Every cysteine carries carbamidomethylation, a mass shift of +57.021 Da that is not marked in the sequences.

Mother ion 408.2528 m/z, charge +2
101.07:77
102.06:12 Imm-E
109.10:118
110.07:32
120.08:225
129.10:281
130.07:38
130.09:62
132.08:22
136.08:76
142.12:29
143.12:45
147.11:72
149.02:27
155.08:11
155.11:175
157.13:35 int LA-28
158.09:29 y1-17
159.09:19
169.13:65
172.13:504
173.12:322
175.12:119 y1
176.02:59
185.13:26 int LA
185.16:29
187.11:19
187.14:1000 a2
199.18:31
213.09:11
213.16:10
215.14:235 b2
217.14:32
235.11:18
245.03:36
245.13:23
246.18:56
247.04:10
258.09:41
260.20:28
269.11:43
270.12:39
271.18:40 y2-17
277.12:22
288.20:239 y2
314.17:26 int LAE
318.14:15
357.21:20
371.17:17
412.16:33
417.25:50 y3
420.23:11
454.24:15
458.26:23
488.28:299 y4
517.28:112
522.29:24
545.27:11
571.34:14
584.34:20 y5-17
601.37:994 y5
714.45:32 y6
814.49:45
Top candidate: TLLAELR
P(correct): 0.60
Next best: TILAELR (confidence 0.35)
The sequence fits with Ile and with Leu.

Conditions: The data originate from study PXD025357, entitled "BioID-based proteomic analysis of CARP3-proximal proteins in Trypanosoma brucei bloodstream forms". The biological source of the sample is Trypanosoma brucei. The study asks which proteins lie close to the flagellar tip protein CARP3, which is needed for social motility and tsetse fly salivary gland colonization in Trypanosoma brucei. Conditions of this sample: material: cells; time: bloodstream form. The digesting enzyme was trypsin. Source instrument: Q Exactive. Note that fragments of known charge are reported as if singly charged.